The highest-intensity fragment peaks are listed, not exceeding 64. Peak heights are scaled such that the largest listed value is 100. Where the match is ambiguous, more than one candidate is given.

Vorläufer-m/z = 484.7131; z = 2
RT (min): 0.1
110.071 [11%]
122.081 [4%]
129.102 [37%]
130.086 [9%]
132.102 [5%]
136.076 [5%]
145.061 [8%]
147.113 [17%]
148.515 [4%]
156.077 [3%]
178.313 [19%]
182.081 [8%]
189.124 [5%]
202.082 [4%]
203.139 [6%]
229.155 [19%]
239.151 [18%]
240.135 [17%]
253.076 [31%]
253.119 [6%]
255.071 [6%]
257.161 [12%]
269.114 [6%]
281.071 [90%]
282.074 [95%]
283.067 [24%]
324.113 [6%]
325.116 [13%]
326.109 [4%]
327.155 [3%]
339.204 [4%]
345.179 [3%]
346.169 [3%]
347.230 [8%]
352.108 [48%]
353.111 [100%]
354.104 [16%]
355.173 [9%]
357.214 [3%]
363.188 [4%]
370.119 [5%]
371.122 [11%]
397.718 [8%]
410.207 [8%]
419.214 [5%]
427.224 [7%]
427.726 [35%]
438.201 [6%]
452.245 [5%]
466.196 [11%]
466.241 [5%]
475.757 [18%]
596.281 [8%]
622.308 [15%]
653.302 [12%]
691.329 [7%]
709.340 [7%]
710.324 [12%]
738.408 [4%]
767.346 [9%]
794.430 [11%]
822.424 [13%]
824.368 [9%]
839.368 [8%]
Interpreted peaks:
653.302 → y7+
710.324 → y8+
767.346 → y9+
824.368 → y10+
145.061 → b2+
596.281 → y6+
182.081 → y1+
269.114 → y2+
136.076 → imm. Y
202.082 → b3+
327.155 → y7++
Potential peptides:
  SGGGGGGGRGSY [fairly confident, 90%]
Modifications: none | Share of listed intensity explained: 9% | Bonds covered: 7 of 11 | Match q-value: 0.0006 | Protein: Keratin, type II cytoskeletal 1 (KRT1, P04264) | Taxon: Homo sapiens | Precursor neutral mass: 967.412 Da

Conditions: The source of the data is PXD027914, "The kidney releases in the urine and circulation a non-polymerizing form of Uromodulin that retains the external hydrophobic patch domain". Organism: Homo sapiens. The sample: method: Orbitrap Fusion Lumos, chymotrypsin digest, EThcD. Enzymatic digestion was performed using chymotrypsin. Fragment ions were generated by HCD.